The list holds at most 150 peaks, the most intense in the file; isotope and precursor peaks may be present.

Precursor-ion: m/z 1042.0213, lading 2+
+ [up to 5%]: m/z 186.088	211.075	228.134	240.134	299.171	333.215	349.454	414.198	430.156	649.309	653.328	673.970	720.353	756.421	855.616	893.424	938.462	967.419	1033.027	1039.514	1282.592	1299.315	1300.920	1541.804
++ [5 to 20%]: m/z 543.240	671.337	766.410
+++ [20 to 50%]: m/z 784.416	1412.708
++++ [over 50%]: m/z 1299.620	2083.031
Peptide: INADEKLPYTAFANSDSVK, probability 99%
Modifications: none | Chemical formula: C92H143N23O32 | Theoretical neutral mass: 2082.0269 Da | Precursor error: +0.5 ppm | Explained intensity: 94% | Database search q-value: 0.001
Annotated peaks: 333.215: y3, 649.309: y6, 720.353: y7, 938.462: y9, 1039.514: y10, 1299.620: y12, 1412.708: y13, 228.134: b2, 299.171: b3, 414.198: b4, 543.240: b5, 671.337: b6, 784.416: b7, 1282.592: y12-17, 653.328: b6-18, 766.410: b7-18, 756.421: a7, 1033.027: parent-18^2, 2083.031: parent, 186.088: int NA, 430.156: int NADE

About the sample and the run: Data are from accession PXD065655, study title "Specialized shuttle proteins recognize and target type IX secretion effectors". The material is from Flavobacterium johnsoniae. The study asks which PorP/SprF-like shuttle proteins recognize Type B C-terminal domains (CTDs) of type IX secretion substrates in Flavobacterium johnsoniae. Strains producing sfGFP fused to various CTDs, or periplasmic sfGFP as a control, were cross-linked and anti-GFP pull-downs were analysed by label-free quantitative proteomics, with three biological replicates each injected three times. The sample: strain: CJ1827 (streptomycin-resistant derivative of ATCC 17061); material: cell lysate; medium: Casitone Yeast Extract (CYE); extract: anti-GFP co-immunoprecipitation after DSSO cross-linking. Digestion of the proteins employed trypsin. Instrument for these spectra: Q Exactive Plus. These are deconvoluted peaks, so an ion of higher charge, the precursor included, can appear at its 1+ m/z.